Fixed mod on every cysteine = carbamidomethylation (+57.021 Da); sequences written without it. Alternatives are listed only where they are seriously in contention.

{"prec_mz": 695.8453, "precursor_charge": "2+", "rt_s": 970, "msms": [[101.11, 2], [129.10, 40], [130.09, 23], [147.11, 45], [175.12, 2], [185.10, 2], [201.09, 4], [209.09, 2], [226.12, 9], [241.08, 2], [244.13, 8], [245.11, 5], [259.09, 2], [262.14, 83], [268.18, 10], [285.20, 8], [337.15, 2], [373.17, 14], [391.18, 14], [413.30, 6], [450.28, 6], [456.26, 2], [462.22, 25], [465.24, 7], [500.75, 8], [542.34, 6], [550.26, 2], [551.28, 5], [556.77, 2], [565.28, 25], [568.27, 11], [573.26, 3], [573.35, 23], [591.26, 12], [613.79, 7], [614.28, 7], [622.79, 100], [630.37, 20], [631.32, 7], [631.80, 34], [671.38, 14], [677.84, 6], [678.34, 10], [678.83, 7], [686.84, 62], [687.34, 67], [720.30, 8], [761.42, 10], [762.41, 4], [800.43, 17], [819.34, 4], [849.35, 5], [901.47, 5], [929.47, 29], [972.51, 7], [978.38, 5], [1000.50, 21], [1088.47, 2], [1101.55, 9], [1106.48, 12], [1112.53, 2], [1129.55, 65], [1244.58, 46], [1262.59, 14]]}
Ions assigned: y1 (147.11) | y2 (262.14) | y3 (391.18) | y4 (462.22) | y5 (591.26) | y6 (720.30) | y7 (849.35) | y8 (978.38) | y9 (1106.48) | y10 (1262.59) | y10 2+ (631.80) | b2 (285.20) | b3 (413.30) | b4 (542.34) | b5 (671.38) | b6 (800.43) | b7 (929.47) | b7 2+ (465.24) | b8 (1000.50) | b8 2+ (500.75) | b9 (1129.55) | b9 2+ (565.28) | b10 (1244.58) | b10 2+ (622.79) | y1-H2O (129.10) | y1-NH3 (130.09) | y2-H2O (244.13) | y2-NH3 (245.11) | y3-H2O (373.17) | y9-H2O (1088.47) | b2-NH3 (268.18) | b9-NH3 (1112.53) | b9-NH3 2+ (556.77) | b10-H2O 2+ (613.79) | b10-NH3 2+ (614.28) | a1 (101.11) | a7 (901.47) | a8 (972.51) | a9 (1101.55) | p-H2O 2+ (686.84) | p-NH3 2+ (687.34) | int. EA (201.09) | int. EE-H2O (241.08) | int. EE (259.09)
Suggested sequence: KRKEEEEAEDK
Conf.: near certain, 99%
Mods: none
Theoretical neutral mass: 1389.6736 Da
Precursor error: +1.8 ppm
Protein match: Calreticulin (CALR, P27797)
Location: 375-385

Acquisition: Sampled organism(s): Homo sapiens. Sample details: material: cell line; strain: SNU119. The sample was digested using trypsin. Ions fragmented via HCD.